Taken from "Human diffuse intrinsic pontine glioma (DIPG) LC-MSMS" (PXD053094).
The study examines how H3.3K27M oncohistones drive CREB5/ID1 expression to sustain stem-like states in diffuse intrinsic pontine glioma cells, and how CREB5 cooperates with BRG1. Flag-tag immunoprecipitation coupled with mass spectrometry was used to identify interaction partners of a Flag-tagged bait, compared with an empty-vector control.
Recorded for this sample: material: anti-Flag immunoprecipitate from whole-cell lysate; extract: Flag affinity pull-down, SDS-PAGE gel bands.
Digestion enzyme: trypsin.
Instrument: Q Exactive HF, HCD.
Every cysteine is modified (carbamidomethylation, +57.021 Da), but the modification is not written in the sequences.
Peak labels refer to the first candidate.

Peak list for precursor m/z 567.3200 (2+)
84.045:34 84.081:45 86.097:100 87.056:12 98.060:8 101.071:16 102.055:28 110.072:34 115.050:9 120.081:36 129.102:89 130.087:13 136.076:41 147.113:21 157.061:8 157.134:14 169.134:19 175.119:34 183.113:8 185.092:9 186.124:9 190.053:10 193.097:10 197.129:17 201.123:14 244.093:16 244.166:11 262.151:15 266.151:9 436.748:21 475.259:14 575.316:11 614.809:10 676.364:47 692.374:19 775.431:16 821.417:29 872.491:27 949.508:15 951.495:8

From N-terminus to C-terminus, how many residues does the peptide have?
9 amino acid residues.

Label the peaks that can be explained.
175.12: y1 +R | 692.37: y5 | 821.42: y6 +E | 949.51: y7 +K | 475.26: y7++ | 157.13: a2 | 84.05: Imm-E-H2O | 84.08: Imm-K-NH3 | 86.10: Imm-L/I | 101.07: Imm-Q | 102.06: Imm-E | 120.08: Imm-F

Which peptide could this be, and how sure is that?
1) ALKEFEQLR | 0.99

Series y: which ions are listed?
y1, y5, y6 and y7.